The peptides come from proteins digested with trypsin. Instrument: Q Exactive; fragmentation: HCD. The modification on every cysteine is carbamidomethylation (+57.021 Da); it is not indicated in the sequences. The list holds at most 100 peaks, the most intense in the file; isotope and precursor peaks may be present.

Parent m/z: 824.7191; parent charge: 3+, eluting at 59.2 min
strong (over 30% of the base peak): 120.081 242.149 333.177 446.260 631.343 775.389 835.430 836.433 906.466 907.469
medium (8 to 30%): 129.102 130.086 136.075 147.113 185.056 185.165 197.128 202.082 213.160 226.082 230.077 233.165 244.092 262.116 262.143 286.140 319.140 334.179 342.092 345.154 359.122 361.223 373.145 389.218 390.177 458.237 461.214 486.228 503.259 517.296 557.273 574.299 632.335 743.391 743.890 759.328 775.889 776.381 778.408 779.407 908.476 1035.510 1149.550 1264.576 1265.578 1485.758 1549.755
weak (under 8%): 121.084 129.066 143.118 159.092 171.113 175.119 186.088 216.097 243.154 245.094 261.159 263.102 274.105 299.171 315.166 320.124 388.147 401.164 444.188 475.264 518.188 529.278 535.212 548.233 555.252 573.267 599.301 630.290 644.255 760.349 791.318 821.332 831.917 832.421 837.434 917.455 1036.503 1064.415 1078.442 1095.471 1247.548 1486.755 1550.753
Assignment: GALFNSGEFDGLDNEAGFNAIADK 0.99
Modifications: none; Elemental formula: C108H158N28O39; Error: +4.6 ppm; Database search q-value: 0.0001
Interpreted peaks:
120.08  Imm-F
121.08  Imm-F 13C
129.07  b2
129.10  y1-H2O
130.09  y1-NH3
143.12  int(GL-CO)
147.11  y1
171.11  int(GL)
186.09  int(NA)
202.08  int(NS)
216.10  int(NE-CO)
226.08  int(NE-H2O)
230.08  int(DN)
233.17  int(LF-CO)
242.15  b3
243.15  b3 13C
244.09  int(NE)
245.09  int(NE) 13C
261.16  int(LF)
262.12  int(FN)
262.14  y2
263.10  int(FD)
274.11  int(SGE)
286.14  int(DGL)
299.17  int(NAI)
315.17  y3-H2O
319.14  int(GFN)
320.12  int(FDG)
333.18  y3
334.18  y3 13C
359.12  int(DNE)
361.22  a4
388.15  int(NSGE)
389.22  b4
390.18  int(AGFN)
401.16  int(DGLD)
446.26  y4
475.26  a5
503.26  b5
517.30  y5
573.27  b6-NH3
630.29  b7-NH3
631.34  y6
759.33  b8-NH3
778.41  y7
779.41  y7 13C
835.43  y8
836.43  y8 13C
837.43  y8 13C2
906.47  y9
907.47  y9 13C
908.48  y9 13C2
1035.51  y10
1078.44  b11-NH3
1095.47  b11
1149.55  y11
1247.55  y12-NH3
1264.58  y12
1265.58  y12 13C